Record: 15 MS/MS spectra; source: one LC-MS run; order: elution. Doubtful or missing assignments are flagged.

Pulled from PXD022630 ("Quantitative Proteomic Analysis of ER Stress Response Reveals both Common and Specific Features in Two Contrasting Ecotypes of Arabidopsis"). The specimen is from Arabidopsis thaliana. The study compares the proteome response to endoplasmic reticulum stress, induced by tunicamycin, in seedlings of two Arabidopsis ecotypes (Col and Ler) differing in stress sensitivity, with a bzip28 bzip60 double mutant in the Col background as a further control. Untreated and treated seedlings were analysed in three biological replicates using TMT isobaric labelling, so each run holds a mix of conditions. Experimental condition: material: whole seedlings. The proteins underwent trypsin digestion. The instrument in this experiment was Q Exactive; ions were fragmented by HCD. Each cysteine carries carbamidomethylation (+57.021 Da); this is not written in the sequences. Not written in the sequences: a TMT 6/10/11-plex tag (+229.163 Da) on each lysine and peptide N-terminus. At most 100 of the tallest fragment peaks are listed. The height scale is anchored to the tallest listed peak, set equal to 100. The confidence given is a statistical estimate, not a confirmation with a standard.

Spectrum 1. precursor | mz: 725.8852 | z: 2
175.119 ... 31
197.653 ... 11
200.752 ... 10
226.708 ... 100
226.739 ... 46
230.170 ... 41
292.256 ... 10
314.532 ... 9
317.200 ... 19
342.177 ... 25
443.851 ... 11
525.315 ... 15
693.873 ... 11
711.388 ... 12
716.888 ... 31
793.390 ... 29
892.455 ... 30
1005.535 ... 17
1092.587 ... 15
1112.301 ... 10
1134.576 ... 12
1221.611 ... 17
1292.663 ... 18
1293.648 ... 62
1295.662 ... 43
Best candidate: SSSSSAGVLSPSR (probable, 95%)
Modified residues: only the fixed ones
Bond coverage: 6 of 12
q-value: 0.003
Assignments: {"y1": 175.119, "intact tag": 230.170, "b1": 317.200, "y3-NH3": 342.177, "p-H2O²⁺": 716.888, "b7": 793.390, "b8": 892.455, "b9": 1005.535, "b10": 1092.587, "y12": 1134.576}

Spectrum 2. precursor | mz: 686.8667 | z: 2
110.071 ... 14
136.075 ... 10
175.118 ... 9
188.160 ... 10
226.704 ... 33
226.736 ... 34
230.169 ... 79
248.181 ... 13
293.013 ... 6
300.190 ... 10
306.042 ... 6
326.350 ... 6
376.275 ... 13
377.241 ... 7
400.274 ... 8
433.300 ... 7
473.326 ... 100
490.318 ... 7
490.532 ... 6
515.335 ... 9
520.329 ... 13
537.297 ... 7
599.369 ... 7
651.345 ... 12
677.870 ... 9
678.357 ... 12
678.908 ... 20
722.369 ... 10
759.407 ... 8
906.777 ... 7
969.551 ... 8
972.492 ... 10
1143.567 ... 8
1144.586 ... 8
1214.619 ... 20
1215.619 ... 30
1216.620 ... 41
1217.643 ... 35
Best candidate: SGYNAMSGK (probable, 90%)
Modified residues: only the fixed ones
Bond coverage: 6 of 8
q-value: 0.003
Assignments: {"imm Y": 136.075, "intact tag": 230.169, "y1": 376.275, "y2": 433.300, "y3": 520.329, "b3": 537.297, "b4": 651.345, "p-H2O²⁺": 677.870, "p-NH3²⁺": 678.357, "b5": 722.369}

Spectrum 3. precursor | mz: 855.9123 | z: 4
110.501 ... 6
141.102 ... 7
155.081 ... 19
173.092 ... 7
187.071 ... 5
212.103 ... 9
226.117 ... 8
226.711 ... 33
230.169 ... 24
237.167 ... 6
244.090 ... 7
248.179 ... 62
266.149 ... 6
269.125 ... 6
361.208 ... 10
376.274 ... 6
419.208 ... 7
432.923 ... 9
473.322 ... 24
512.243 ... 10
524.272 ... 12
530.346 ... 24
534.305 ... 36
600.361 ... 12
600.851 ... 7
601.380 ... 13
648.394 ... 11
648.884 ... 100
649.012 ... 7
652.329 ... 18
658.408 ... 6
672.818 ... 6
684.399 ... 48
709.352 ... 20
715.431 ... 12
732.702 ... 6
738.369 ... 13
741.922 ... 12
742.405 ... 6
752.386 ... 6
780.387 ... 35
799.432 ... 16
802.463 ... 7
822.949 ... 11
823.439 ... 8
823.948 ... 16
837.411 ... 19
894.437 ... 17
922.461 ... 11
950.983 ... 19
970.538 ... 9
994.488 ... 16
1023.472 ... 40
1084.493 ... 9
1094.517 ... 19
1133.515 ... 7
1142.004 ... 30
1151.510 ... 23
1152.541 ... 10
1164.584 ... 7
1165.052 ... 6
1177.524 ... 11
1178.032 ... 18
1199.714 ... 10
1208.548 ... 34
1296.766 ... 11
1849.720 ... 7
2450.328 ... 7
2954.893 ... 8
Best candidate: no confident match

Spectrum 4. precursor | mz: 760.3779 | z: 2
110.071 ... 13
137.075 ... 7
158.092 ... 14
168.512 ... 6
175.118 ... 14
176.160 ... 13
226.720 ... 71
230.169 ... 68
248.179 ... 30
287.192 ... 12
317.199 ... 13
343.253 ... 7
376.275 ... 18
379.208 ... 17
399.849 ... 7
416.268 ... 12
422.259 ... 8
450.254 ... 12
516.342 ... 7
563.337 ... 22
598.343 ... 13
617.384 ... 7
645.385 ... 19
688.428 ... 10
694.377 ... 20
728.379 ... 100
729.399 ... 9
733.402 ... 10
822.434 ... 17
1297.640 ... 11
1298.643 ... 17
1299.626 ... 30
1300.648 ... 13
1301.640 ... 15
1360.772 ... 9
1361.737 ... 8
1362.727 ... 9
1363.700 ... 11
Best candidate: GYIMQQTM(ox)FR (probable, 90%)
Modified residues: oxidation on M8
Bond coverage: 6 of 9
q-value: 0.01
Assignments: {"y1-NH3": 158.092, "y1": 175.118, "intact tag": 230.169, "b1": 287.192, "a2": 422.259, "b2": 450.254, "b3": 563.337, "b4": 694.377, "p-CH4SO²⁺": 728.379, "b5": 822.434}

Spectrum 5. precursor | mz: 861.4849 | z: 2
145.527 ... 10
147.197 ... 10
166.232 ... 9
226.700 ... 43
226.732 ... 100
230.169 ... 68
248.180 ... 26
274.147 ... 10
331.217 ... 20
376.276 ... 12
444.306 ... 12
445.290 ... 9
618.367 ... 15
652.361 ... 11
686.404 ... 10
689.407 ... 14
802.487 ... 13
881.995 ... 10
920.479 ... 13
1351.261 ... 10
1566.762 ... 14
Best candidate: TLSSALGSEEAAK (secure, 98%)
Modified residues: only the fixed ones
Bond coverage: 6 of 12
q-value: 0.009
Assignments: {"intact tag": 230.169, "b1": 331.217, "y1": 376.276, "b2": 444.306, "b4": 618.367, "b5": 689.407, "b6": 802.487, "y7": 920.479}

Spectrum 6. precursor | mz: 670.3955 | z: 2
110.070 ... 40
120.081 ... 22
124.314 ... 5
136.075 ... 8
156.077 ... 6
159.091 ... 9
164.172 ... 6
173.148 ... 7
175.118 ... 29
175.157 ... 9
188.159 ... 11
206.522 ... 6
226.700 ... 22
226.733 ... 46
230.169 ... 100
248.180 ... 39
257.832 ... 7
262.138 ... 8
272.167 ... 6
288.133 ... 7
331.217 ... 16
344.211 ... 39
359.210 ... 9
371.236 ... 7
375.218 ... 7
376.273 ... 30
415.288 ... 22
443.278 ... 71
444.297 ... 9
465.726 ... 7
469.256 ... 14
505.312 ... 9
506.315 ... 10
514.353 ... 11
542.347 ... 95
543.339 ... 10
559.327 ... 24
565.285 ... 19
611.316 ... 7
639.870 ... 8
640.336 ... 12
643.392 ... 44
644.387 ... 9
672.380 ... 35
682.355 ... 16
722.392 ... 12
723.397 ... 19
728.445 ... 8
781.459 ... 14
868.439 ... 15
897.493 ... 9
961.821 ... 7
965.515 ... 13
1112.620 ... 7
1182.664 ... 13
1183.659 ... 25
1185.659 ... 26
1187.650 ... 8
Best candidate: TIDYIEK (probable, 90%)
Modified residues: only the fixed ones
Bond coverage: 6 of 6
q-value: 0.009
Assignments: {"imm Y": 136.075, "intact tag": 230.169, "b1": 331.217, "y1": 376.273, "b2": 444.297, "y2": 505.312, "b3": 559.327, "b4": 722.392, "y4": 781.459}

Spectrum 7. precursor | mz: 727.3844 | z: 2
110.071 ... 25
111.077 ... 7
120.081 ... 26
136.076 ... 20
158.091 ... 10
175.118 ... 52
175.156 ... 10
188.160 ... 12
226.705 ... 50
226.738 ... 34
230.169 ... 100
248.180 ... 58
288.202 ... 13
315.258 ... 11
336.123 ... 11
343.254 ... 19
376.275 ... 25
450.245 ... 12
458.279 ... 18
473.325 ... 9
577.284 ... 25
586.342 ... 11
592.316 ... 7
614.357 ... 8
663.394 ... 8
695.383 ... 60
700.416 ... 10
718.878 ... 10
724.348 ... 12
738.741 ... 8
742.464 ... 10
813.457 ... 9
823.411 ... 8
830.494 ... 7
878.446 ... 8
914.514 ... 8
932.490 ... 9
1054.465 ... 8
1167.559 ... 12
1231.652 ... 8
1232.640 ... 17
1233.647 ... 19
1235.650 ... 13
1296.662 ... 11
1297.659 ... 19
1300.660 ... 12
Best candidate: LDQLNTM(ox)FAR (probable, 95%)
Modified residues: oxidation on M7
Bond coverage: 6 of 9
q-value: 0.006
Assignments: {"imm F": 120.081, "y1-NH3": 158.091, "y1": 175.118, "intact tag": 230.169, "a1": 315.258, "b1": 343.254, "b2": 458.279, "b3": 586.342, "p-CH4SO²⁺": 695.383, "p-NH3²⁺": 718.878, "b5": 813.457, "b6": 914.514, "y8-CH4SO": 932.490}

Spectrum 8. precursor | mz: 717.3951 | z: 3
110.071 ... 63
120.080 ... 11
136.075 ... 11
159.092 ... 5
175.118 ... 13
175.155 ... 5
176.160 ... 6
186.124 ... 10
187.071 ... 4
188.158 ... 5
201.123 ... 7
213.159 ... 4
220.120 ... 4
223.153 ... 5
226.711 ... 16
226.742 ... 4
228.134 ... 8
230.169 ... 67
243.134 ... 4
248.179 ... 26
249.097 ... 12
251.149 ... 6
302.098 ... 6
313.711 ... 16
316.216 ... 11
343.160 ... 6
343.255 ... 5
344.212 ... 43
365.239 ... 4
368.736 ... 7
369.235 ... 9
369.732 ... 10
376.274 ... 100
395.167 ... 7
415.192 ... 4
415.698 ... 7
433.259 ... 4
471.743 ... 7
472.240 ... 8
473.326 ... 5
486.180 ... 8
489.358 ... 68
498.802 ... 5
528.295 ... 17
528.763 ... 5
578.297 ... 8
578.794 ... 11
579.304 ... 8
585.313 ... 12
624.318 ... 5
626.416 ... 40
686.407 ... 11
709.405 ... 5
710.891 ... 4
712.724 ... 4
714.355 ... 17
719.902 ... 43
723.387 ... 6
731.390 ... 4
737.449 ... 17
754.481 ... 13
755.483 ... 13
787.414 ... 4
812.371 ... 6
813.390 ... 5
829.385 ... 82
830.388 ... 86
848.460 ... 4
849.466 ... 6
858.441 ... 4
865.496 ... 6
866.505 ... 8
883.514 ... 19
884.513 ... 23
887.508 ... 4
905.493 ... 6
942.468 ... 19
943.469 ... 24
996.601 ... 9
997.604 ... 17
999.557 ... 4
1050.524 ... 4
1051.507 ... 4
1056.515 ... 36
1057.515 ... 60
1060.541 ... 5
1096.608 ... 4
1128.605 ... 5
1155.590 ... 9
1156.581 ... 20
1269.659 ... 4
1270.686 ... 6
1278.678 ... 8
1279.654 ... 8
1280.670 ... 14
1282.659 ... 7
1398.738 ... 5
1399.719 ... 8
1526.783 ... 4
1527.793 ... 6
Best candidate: not identified

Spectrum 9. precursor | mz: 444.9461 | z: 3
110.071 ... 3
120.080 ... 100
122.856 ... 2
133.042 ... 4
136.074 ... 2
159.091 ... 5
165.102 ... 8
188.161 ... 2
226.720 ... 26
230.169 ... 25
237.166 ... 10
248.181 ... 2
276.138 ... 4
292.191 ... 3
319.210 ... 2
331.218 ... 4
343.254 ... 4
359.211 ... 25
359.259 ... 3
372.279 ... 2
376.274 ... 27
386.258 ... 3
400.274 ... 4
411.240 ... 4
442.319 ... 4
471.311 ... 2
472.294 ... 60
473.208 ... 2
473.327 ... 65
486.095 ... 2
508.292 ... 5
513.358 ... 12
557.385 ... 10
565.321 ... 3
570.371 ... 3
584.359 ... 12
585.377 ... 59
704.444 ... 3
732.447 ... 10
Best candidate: ELIFQPK (probable, 90%)
Modified residues: only the fixed ones
Bond coverage: 6 of 6
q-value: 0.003
Assignments: {"imm F": 120.080, "intact tag": 230.169, "y2²⁺": 237.166, "internal FQ": 276.138, "a1": 331.218, "b1": 359.211, "y1": 376.274, "b2": 472.294, "y2": 473.327, "a3": 557.385, "y3-NH3": 584.359, "b3": 585.377, "a4": 704.444, "b4": 732.447}

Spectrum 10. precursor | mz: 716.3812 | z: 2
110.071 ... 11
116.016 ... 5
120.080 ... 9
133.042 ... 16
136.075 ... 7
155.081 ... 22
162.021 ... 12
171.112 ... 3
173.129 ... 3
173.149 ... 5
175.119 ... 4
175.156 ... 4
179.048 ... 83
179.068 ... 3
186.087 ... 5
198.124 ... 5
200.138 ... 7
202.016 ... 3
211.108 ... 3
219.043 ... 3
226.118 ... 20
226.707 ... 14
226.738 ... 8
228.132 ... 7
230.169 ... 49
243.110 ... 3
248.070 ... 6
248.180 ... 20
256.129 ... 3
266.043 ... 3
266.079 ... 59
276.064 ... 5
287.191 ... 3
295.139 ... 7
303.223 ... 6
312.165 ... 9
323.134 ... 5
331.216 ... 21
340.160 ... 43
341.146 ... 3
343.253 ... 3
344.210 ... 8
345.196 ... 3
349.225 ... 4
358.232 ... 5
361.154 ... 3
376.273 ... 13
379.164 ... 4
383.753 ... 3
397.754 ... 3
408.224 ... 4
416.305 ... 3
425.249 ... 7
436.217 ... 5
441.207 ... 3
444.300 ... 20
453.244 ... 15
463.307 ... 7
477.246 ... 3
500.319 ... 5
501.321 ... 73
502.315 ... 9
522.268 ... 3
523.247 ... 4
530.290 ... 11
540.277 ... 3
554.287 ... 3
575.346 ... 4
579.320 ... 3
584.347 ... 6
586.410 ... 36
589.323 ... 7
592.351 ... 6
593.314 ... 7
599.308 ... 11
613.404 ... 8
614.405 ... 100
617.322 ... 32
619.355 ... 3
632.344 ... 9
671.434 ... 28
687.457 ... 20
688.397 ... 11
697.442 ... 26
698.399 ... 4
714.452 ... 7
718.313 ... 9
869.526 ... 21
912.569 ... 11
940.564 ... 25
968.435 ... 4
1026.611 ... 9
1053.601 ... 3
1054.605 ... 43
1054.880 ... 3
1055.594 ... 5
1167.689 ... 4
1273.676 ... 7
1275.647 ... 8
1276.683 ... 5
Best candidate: no reliable match
Some peaks fit a peptide that may have been co-isolated: TLGITPGANLSC (2+), giving y1 179.048, y2 266.079, y3 379.164, b2 444.300, b3 501.321, b4 614.405, y7 718.313, b7 869.526, b8 940.564, b9 1054.605, b10 1167.689

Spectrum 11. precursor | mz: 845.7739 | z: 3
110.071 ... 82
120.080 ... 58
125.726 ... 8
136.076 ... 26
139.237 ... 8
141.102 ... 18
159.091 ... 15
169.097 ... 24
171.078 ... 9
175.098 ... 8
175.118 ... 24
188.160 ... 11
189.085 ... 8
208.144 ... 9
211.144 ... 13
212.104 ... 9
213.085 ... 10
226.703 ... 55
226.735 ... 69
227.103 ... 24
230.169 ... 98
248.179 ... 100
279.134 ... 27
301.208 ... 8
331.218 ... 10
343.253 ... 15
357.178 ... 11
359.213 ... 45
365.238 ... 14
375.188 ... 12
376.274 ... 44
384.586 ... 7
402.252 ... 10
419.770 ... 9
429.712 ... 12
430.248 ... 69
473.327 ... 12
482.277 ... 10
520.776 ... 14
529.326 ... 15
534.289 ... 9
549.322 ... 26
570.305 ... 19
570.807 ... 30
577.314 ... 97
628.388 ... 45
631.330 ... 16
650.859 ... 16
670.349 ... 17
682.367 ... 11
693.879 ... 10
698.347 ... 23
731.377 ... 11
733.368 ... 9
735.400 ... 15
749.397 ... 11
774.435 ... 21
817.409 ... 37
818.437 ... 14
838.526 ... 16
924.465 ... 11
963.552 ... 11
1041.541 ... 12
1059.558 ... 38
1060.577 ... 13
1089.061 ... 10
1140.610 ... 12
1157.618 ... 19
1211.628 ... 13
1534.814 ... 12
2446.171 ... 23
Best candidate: none found

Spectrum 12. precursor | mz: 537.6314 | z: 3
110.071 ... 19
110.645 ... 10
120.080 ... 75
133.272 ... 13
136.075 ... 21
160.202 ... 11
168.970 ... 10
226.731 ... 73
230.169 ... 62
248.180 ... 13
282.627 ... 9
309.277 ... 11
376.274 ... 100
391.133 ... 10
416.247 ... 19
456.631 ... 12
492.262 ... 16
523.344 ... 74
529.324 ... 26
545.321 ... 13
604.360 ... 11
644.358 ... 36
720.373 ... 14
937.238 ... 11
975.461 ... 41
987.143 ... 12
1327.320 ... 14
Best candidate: WIDESDLFK (probable, 95%)
Modified residues: only the fixed ones
Bond coverage: 6 of 8
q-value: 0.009
Assignments: {"imm F": 120.080, "intact tag": 230.169, "y1": 376.274, "b1": 416.247, "y2": 523.344, "b2": 529.324, "b3": 644.358, "b6": 975.461}

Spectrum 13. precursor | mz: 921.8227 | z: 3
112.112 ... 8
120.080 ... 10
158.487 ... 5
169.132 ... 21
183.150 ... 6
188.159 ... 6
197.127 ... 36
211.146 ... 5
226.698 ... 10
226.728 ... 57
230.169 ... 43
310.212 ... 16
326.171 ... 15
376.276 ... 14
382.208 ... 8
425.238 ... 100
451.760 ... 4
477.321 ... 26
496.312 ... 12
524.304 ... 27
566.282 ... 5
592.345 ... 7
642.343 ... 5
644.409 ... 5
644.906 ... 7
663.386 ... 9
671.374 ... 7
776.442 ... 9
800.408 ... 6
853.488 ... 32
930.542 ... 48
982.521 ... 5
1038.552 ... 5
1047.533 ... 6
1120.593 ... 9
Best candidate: no confident match

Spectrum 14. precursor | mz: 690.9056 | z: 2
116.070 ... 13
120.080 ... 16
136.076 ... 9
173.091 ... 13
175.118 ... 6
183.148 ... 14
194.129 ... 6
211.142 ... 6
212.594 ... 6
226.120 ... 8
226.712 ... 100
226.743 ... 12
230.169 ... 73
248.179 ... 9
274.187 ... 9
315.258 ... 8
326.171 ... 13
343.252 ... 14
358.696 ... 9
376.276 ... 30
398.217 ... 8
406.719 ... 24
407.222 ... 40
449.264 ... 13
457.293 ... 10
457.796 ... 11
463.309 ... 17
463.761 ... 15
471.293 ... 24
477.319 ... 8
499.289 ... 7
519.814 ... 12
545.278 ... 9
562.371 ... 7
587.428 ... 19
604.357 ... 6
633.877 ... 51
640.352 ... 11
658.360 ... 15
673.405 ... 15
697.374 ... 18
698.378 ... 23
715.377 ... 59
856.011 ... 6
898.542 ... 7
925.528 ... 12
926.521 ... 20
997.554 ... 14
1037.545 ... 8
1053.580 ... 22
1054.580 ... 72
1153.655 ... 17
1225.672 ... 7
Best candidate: no confident match

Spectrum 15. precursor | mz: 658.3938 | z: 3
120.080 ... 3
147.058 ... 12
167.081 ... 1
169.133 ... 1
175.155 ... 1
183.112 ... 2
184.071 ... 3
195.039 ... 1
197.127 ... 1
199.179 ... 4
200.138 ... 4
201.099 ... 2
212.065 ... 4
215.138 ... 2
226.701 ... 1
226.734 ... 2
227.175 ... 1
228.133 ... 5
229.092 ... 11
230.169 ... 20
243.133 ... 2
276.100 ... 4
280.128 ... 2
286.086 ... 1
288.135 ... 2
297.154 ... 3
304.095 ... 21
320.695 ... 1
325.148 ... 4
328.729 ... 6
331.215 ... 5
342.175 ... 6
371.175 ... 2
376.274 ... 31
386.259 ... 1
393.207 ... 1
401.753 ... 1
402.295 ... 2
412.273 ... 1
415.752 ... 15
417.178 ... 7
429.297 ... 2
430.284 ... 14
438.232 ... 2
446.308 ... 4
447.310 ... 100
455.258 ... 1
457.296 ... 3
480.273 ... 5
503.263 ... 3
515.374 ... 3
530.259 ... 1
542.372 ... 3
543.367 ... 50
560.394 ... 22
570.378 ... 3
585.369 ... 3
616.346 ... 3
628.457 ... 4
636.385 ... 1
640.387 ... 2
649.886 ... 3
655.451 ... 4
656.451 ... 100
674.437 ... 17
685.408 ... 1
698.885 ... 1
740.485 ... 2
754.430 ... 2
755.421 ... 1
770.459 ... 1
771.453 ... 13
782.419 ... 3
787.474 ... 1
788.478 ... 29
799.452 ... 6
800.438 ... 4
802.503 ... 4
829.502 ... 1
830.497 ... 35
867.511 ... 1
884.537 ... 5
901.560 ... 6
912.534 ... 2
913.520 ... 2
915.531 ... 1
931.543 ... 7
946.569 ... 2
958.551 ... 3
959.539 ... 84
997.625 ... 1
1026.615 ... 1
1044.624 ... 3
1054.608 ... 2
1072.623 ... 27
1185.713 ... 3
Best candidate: SLIMLPSTIGNLQK (favoured, 80%); else something else (outside chance, 20%)
Assignments: {"intact tag": 230.169, "y1": 376.274, "b2-H2O": 412.273, "b2": 430.284, "a3": 515.374, "b3": 543.367, "y5-NH3": 771.453, "y5": 788.478, "b6": 884.537, "y6": 901.560, "a8": 1044.624, "b8-H2O": 1054.608, "b8": 1072.623, "b9": 1185.713}